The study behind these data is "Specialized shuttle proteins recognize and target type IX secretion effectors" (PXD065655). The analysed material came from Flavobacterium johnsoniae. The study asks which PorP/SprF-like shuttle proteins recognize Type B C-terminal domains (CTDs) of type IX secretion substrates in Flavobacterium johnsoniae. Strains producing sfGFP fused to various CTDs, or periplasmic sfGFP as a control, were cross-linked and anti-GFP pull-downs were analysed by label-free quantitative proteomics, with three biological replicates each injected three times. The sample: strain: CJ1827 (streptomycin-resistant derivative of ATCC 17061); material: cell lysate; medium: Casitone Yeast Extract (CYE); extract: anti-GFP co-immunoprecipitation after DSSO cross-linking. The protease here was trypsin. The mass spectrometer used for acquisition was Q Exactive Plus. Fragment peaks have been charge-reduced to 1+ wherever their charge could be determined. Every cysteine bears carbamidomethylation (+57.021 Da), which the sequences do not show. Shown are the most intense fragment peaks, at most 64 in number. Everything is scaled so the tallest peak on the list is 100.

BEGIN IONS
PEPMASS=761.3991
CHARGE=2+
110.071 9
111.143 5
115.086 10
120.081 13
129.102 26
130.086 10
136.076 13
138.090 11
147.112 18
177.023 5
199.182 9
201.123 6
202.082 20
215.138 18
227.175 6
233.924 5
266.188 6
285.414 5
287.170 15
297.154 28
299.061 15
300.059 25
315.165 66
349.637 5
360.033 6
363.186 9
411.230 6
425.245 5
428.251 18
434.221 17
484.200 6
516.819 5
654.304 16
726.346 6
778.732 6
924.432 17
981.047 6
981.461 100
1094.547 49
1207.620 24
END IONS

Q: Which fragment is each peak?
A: 147.11 [y1]; 363.19 [y3]; 434.22 [y4]; 654.30 [y6]; 924.43 [y9]; 981.46 [y10]; 1094.55 [y11]; 1207.62 [y12]; 202.08 [b2]; 315.17 [b3]; 428.25 [b4]; 129.10 [y1-18]; 130.09 [y1-17]; 297.15 [b3-18]; 287.17 [a3]; 199.18 [internal-IL-28]; 201.12 [internal-SI]; 227.18 [internal-IL]; 136.08 [imm(Y)]

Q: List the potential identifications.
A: NSILLGGNVGYASEK
Confidence: almost certain, 99%
Not ruled out: none found

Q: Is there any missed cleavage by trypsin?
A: No missed sites.

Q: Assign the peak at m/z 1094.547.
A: Ion y11 is the peak at m/z 1094.547: the last 11 residues (LGGNVGYASEK), charge 1+.

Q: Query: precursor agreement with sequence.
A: Theory gives m/z 761.3990; the error is then +0.1 ppm.

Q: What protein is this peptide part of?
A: Outer membrane protein beta-barrel domain-containing protein (Fjoh_0417, A5FMW9), residues 21 to 35.